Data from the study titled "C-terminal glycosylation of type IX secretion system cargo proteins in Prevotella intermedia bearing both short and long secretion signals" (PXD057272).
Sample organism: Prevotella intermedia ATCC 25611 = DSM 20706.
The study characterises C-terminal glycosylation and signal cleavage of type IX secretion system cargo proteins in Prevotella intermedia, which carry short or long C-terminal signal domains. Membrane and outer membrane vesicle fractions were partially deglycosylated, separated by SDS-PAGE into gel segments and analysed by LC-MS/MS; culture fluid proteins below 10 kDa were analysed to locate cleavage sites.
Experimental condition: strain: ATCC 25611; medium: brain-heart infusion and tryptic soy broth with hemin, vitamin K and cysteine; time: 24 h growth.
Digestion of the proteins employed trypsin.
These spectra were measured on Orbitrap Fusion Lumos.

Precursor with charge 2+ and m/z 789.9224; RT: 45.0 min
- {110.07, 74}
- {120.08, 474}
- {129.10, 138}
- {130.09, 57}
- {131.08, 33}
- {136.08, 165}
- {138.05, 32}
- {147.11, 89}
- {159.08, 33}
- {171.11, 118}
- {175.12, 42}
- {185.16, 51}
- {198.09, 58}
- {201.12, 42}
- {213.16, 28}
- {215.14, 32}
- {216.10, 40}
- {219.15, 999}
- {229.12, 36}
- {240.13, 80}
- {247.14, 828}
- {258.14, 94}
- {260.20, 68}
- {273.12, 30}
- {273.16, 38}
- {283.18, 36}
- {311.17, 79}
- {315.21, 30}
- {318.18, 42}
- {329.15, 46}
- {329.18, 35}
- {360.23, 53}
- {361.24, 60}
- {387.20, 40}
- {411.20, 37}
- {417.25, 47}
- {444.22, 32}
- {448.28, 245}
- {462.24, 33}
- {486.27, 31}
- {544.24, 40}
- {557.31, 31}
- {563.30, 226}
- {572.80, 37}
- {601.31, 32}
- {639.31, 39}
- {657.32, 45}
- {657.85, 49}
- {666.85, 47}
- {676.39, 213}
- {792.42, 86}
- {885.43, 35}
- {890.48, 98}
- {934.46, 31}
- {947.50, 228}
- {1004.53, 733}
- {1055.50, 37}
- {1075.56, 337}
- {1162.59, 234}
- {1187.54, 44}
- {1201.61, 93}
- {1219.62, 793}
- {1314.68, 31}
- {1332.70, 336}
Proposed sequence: FVIGSAGGVDIDSTLK (near certain)
Elemental formula: C70H115N17O24; Monoisotopic mass: 1577.8301 Da; Cleavages seen: 13 of 15; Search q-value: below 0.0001; Measured neutral mass: 1577.830 Da
Fragment assignments:
219.15,a2+
247.14,b2+
1219.62,y13+
1004.53,y10+
120.08,imm(F)
1075.56,y11+
1332.70,y14+
448.28,y4+
1162.59,y12+
947.50,y9+
563.30,y5+
676.39,y6+
129.10,y1-H2O+
171.11,int. IG
890.48,y8+
258.14,int. IGS
1201.61,y13-H2O+
147.11,y1+
240.13,int. IGS-H2O
260.20,y2+
361.24,y3+
198.09,int. GSA-H2O
130.09,y1-NH3+
360.23,b3+
185.16,int. VI-CO
657.85,y14-H2O++
417.25,b4+
666.85,y14++
329.15,int. GGVD
201.12,int. DI-CO
216.10,int. GSA
572.80,y12-H2O++
229.12,int. DI
329.18,int. IGSA
131.08,int. SA-CO
159.08,int. SA
601.31,y13-H2O++
215.14,int. TL
1314.68,y14-H2O+
557.31,b6-H2O+
486.27,b5-H2O+
273.12,int. GSAG
213.16,int. VI